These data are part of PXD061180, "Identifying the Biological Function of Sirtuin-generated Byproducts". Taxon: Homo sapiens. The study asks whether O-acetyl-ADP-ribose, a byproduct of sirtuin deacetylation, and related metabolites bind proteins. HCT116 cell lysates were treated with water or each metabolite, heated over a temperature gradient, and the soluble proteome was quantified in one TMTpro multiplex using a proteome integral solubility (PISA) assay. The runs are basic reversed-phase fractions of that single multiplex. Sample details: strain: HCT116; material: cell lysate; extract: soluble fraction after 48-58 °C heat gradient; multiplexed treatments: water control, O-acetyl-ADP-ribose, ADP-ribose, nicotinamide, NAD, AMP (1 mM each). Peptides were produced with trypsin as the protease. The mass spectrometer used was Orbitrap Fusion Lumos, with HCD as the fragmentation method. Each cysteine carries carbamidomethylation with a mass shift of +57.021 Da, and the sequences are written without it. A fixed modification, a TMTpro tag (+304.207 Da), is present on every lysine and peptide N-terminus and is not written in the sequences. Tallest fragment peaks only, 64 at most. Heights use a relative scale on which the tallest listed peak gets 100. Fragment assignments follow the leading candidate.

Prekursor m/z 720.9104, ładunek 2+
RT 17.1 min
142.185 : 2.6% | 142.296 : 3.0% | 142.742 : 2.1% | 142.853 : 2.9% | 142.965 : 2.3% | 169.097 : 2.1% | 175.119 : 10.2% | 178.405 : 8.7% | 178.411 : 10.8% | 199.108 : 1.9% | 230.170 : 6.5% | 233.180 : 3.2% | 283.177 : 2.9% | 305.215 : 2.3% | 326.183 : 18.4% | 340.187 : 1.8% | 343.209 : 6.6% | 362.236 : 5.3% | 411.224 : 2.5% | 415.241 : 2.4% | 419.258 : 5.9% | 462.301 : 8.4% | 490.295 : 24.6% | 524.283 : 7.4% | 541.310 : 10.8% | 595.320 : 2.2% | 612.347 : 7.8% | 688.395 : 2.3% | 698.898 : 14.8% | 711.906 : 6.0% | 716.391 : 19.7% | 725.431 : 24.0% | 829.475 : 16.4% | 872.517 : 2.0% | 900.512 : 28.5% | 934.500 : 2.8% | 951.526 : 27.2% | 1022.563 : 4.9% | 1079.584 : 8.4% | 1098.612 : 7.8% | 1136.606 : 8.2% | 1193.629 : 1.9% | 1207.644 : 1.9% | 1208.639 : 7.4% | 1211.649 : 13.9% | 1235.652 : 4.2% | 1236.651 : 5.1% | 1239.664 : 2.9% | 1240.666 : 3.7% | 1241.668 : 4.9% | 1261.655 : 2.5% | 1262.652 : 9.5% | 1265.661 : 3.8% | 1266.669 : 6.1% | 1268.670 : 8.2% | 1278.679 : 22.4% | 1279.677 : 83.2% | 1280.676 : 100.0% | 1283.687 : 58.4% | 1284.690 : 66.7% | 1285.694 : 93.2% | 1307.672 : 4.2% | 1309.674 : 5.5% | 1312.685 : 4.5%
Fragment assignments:
175.119: y1+
305.215: whole tag
326.183: y3-NH3+
340.187: internal PEL
343.209: y3+
362.236: b1+
411.224: internal APEL
419.258: b2+
462.301: a3+
490.295: b3+
524.283: y5-NH3+
541.310: y5+
595.320: y6-NH3+
612.347: y6+
688.395: a5+
711.906: p-H2O++
716.391: b5+
725.431: y7+
829.475: b6+
872.517: a7+
900.512: b7+
934.500: y9-NH3+
951.526: y9+
1022.563: y10+
1079.584: y11+
1098.612: b9+
Ranking:
#1 GGAPELAPTPAR (0.99)
Modifications: only the fixed ones
Explained intensity: 31%
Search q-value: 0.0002
Organism: Homo sapiens
Observed mass: 1439.806 Da
Residues the ladder does not order: P4-E5, P8-T9, P10-A11